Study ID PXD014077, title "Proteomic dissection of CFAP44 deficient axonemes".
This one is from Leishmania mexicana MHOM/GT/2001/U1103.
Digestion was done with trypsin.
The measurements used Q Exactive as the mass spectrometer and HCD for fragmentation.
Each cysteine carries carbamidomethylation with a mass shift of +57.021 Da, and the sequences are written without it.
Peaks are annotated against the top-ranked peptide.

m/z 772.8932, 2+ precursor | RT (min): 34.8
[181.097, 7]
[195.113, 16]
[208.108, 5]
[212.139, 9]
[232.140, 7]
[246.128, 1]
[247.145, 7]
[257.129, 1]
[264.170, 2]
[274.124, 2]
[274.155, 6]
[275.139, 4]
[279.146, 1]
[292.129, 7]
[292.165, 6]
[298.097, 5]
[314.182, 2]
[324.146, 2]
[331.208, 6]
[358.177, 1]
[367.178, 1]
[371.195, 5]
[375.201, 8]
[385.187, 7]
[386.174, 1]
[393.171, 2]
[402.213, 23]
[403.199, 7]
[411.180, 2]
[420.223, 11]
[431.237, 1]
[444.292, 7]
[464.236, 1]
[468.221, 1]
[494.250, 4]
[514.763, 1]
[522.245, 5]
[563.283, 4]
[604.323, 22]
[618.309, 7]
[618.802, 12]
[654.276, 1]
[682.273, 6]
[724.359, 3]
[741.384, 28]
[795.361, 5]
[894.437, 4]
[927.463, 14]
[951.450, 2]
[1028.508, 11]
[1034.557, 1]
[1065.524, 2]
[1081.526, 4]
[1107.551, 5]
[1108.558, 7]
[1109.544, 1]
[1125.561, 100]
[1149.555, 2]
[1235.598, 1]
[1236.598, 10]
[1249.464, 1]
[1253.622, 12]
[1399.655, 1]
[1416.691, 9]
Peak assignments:
y2 +GR	232.14
y3 +V	331.21
y4 +I	444.29
y5 +C	604.32
y6 +H	741.38
y6++	371.20
y7 +W	927.46
y7++	464.24
y8 +T	1028.51
y8++	514.76
y9 +P	1125.56
y9++	563.28
y10 +Q	1253.62
y11 +Y	1416.69
b2 +KY	292.17
b3 +Q	420.22
y3-NH3	314.18
y6-NH3	724.36
y9-H2O	1107.55
y10-H2O	1235.60
y10-NH3	1236.60
y10-H2O++	618.31
y10-NH3++	618.80
y11-NH3	1399.66
b2-H2O	274.16
b2-NH3	275.14
b3-H2O	402.21
b3-NH3	403.20
a2	264.17
int(CI-CO)	246.13
int(CI)	274.12
int(YQ)	292.13
int(HC)	298.10
int(WH)	324.15
int(PTW-H2O)	367.18
int(PTW)	385.19
int(HCI)	411.18
int(PTWH)	522.25
int(PTWHC)	682.27
int(PTWHCI)	795.36
Candidate: KYQPTWHCIVGR
How sure: confident, 99%
Alternatives: none
Modified residues: only the fixed ones | Chemical formula: C70H105N21O17S | Mass error: +0.0 ppm | Explained intensity: 80% | Taxon: Leishmania mexicana | Observed mass: 1543.772 Da | Order taken from the database: G11-R12